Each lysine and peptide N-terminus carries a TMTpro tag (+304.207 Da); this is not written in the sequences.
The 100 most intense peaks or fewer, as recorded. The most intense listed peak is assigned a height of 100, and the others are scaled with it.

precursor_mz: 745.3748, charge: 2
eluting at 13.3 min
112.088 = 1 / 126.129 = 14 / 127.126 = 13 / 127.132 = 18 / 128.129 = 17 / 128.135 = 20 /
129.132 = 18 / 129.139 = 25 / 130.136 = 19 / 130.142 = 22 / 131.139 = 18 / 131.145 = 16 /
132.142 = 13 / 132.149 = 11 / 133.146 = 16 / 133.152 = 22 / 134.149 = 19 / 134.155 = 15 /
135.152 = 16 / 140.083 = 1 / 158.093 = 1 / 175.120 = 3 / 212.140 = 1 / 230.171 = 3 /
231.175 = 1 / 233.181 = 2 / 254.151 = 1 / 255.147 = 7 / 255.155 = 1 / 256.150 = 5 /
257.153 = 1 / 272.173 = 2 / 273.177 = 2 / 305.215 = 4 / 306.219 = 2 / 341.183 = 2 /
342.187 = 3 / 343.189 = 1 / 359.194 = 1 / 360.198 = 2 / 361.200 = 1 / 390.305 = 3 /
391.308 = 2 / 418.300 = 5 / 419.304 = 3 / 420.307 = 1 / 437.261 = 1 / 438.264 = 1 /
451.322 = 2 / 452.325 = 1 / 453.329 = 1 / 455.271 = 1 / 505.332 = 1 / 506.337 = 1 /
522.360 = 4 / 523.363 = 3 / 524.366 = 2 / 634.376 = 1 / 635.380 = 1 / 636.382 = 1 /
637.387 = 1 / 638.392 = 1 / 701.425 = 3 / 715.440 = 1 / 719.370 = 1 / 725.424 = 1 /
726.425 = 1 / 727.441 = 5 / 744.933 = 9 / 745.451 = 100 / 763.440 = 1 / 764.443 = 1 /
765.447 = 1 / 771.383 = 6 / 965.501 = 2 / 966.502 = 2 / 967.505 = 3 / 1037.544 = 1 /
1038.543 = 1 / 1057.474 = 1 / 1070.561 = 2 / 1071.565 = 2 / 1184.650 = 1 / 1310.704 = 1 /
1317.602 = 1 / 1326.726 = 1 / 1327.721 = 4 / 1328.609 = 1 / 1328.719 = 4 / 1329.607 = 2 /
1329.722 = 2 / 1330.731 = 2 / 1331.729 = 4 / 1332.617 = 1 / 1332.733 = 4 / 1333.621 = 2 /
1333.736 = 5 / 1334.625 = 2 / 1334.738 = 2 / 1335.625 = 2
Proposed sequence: QGNDFGTQYR
Estimated confidence: 0.90
Modifications: only the fixed ones
Calculated mass: 1488.7282 Da
Mass error: +4.6 ppm
Intensity explained: 57%
Backbone bonds with an ion: 3 of 9
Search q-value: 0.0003
Protein match: Mitochondrial peptide methionine sulfoxide reductase (Msra, Q9D6Y7)
Location: 147-156
Protein's organism: Mus musculus
Stretches of unproven order: G2-D4, F5-Y9
Fragment annotation: imm(R-17) (112.088) | tag reporter (126.129) | tag reporter (127.126) | tag reporter (127.132) | tag reporter (128.129) | tag reporter (128.135) | tag reporter (129.132) | tag reporter (129.139) | tag reporter (130.136) | tag reporter (130.142) | tag reporter (131.139) | tag reporter (131.145) | tag reporter (132.142) | tag reporter (132.149) | tag reporter (133.146) | tag reporter (133.152) | tag reporter (134.149) | tag reporter (134.155) | tag reporter (135.152) | y1-17 (158.093) | y1 (175.120) | tag ion (305.215) | tag ion isotope (306.219) | b4 (719.370) | y6 (771.383) | y9 (1057.474)

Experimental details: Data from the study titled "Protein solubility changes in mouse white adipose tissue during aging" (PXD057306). In terms of species, the sample is from Mus musculus. Tissue fractions run on short SDS gels, in-gel trypsin digestion, 18-plex TMT labeling, pooling, basic pH reverse phase fractionation; nano C18 90 min gradient, Q Exactive HF data-dependent HCD MS/MS. Recorded for this sample: run type: fraction series; material: white adipose tissue; fraction: basic pH reverse phase fraction 19. The proteins were cleaved with trypsin. Instrument = Q Exactive HF; fragmentation = HCD.